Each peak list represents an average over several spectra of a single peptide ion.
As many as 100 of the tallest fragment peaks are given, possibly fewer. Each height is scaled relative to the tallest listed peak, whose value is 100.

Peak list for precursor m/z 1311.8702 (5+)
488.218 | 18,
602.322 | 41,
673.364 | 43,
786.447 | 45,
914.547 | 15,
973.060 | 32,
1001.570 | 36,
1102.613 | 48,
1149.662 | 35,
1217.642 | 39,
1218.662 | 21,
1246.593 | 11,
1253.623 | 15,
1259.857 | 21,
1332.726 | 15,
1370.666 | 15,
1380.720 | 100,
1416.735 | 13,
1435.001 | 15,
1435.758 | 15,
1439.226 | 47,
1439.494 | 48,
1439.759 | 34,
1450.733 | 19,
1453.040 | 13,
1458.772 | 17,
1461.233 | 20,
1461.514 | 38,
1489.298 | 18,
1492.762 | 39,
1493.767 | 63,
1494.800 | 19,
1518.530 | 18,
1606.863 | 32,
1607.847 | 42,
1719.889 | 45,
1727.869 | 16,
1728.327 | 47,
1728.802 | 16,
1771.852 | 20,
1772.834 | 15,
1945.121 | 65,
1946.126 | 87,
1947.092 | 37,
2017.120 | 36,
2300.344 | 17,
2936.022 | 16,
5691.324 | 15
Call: DIQMTQSPSTLSASVGDRVTITC(cam)SASSRVGYMHWYQQKPGKAPKLLIYDTSKLASGVPSR - about even, 60%
What each peak is: y6 at 602.322, y7 at 673.364, y8 at 786.447, y9 at 914.547, y10 at 1001.570, y11 at 1102.613, y12 at 1217.642, y13 at 1380.720, y14 at 1493.767, y15 at 1606.863, y18 at 1945.121, y18++ at 973.060, y22++ at 1149.662, b4 at 488.218, y25-H2O++ at 1332.726, y12 13C at 1218.662, y15 13C at 1607.847, y18 13C at 1946.126

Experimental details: Which fragmentation method? HCD.